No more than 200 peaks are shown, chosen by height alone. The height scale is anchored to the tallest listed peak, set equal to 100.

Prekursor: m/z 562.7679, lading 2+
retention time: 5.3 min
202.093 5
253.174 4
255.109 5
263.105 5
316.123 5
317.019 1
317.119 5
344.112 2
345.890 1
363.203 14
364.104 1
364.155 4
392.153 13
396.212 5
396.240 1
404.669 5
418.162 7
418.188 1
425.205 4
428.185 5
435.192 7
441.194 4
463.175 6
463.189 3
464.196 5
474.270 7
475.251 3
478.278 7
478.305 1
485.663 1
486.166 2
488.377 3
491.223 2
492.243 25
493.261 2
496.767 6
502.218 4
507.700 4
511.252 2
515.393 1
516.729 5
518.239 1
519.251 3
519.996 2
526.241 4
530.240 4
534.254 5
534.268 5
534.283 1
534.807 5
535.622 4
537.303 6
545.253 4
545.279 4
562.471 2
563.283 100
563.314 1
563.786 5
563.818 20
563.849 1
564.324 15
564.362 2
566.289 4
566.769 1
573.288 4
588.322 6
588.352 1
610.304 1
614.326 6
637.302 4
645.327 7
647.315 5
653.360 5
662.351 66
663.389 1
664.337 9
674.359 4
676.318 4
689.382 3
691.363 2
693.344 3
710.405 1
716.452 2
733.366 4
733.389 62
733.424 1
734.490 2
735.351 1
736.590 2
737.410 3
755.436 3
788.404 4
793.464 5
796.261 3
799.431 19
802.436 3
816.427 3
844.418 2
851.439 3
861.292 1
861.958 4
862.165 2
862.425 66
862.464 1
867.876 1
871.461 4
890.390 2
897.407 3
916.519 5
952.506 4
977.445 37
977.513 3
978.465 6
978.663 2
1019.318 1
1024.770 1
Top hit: FDEAVAETSR (prob. 0.99)
Theoretical neutral mass: 1123.5146 Da | Error: +5.9 ppm
Assignments:
363.203 y3
492.243 y4
662.351 y6
733.389 y7
862.425 y8
977.445 y9
263.105 b2
392.153 b3
463.189 b4
545.279 y5-18
645.327 y6-17
844.418 y8-18
364.155 a3
435.192 a4

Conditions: The digestion used trypsin.